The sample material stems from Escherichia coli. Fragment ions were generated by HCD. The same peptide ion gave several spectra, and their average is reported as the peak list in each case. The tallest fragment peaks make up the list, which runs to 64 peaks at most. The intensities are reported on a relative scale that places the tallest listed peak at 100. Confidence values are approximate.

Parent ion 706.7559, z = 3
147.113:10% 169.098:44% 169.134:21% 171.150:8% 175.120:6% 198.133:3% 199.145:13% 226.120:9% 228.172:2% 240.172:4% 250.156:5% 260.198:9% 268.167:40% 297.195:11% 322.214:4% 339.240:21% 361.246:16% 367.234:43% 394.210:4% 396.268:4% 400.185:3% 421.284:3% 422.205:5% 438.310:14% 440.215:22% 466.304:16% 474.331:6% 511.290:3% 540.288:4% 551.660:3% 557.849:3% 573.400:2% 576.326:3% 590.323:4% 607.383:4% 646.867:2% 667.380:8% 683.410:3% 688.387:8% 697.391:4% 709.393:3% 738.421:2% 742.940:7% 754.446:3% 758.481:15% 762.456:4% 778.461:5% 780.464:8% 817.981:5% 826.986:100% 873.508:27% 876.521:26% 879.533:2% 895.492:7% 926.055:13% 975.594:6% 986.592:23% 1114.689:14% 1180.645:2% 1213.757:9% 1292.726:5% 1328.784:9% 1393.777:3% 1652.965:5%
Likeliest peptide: APVVVPAGVDVKIN[Deamidated]GQVITIK
Probability: 0.99
Modified residues: deamidation on N14
Intensity explained: 80%
Backbone bonds with an ion: 17 of 20
From protein: Large ribosomal subunit protein uL6 (rplF, P0AG55)
Residues: 7-27
Organism: Escherichia coli
Peak assignments: y1 (147.11) | y2 (260.20) | y3 (361.25) | y4 (474.33) | y5 (573.40) | y7 (758.48) | y8 (873.51) | y9 (986.59) | y10 (1114.69) | y10^2 (557.85) | y11 (1213.76) | y11^2 (607.38) | y12 (1328.78) | y14^2 (742.94) | y15^2 (778.46) | y16 (1652.97) | y16^2 (826.99) | y17^2 (876.52) | y18^2 (926.06) | y19^2 (975.59) | b2 (169.10) | b3 (268.17) | b4 (367.23) | b5 (466.30) | y16-H2O^2 (817.98) | b3-H2O (250.16) | a3 (240.17) | a4 (339.24) | a5 (438.31) | int VV-CO (171.15) | int VV (199.15) | int PAG (226.12) | int VK (228.17) | int N[Deamidated]GQV (400.19) | int PAGVD (440.22)